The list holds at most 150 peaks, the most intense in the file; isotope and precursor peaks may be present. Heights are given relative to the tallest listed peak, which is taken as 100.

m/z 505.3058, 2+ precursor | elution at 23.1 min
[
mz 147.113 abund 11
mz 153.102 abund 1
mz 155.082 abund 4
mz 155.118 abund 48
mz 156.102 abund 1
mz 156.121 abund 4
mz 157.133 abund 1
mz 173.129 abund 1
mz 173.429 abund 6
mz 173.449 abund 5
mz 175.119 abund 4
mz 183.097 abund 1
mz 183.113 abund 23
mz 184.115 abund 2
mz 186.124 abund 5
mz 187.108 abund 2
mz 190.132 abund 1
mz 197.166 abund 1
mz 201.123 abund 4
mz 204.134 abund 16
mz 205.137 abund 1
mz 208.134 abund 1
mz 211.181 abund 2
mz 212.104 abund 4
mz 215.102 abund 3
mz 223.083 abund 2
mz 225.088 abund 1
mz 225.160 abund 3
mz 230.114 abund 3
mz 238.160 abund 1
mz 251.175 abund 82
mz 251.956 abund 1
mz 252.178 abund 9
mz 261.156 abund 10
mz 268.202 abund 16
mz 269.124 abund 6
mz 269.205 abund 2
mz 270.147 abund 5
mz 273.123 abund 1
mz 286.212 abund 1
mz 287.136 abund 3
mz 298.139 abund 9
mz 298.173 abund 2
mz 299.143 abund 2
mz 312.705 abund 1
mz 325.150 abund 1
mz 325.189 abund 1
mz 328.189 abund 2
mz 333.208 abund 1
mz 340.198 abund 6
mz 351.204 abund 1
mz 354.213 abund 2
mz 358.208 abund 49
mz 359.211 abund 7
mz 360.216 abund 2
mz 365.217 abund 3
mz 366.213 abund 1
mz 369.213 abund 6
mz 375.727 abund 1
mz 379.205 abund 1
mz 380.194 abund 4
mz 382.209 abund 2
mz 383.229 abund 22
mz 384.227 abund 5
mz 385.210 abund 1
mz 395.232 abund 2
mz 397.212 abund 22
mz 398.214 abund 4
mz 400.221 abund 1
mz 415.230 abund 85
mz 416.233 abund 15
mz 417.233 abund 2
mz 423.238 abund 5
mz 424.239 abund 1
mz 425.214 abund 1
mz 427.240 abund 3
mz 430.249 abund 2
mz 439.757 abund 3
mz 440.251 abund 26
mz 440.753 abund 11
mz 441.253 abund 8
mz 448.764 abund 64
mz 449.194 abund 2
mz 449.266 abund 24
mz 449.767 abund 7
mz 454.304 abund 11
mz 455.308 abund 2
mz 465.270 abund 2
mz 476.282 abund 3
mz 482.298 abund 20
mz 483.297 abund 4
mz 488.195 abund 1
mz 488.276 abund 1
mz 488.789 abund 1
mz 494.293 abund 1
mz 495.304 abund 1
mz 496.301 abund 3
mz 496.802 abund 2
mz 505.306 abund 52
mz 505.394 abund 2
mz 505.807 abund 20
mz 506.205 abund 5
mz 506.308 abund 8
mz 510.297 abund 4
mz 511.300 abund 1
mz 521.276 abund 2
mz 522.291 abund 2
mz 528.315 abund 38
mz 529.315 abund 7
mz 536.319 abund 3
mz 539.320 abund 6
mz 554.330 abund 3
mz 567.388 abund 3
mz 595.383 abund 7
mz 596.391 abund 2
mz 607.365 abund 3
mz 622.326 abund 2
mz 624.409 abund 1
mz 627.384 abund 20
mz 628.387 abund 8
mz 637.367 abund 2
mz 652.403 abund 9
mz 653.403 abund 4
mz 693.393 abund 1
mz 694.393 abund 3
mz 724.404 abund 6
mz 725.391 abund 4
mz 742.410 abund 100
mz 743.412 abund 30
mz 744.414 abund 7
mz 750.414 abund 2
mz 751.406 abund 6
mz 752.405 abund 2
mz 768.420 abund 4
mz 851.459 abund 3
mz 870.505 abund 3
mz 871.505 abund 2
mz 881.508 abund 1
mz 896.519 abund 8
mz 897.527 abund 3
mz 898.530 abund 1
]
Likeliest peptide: [Delta:H(2)C(2)]-IKDVIGPGGK [long shot]
Observed mass: 1008.597 Da
Fragment annotation: 147.113 is y1, 204.134 is y2, 261.156 is y3, 358.208 is y4, 415.230 is y5, 528.315 is y6, 627.384 is y7, 742.410 is y8, 870.505 is y9, 268.202 is b2, 383.229 is b3, 482.298 is b4, 595.383 is b5, 652.403 is b6, 186.124 is y2-H2O, 187.108 is y2-NH3, 340.198 is y4-H2O, 724.404 is y8-H2O, 427.240 is y9-NH3(2+), 251.175 is b2-NH3, 365.217 is b3-H2O, 465.270 is b4-NH3, 395.232 is b8-NH3(2+), 454.304 is a4, 567.388 is a5, 624.409 is a6, 496.301 is p-H2O(2+), 505.306 is p(2+), 155.082 is int(GP), 212.104 is int(GPG), 215.102 is int(DV), 269.124 is int(GPGG), 325.189 is int(IGPG), 328.189 is int(DVI), 385.210 is int(DVIG), 205.137 is y2+i, 252.178 is b2-NH3+i, 269.205 is b2+i, 359.211 is y4+i, 360.216 is y4+2i, 416.233 is y5+i, 417.233 is y5+2i, 455.308 is a4+i, 483.297 is b4+i, 496.802 is p-H2O(2+)+i, 505.807 is p(2+)+i, 506.308 is p(2+)+2i, 529.315 is y6+i, 596.391 is b5+i, 628.387 is y7+i, 653.403 is b6+i, 743.412 is y8+i, 744.414 is y8+2i, 871.505 is y9+i

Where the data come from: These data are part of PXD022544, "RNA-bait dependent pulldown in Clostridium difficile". Organism(s): Clostridioides difficile 630. Sample details: strain: 630; material: cell lysate; extract: RNA-bait pull-down eluate (streptavidin beads). The digestion used trypsin. The peptide ions were fragmented by HCD; the mass spectrometer was Orbitrap Fusion.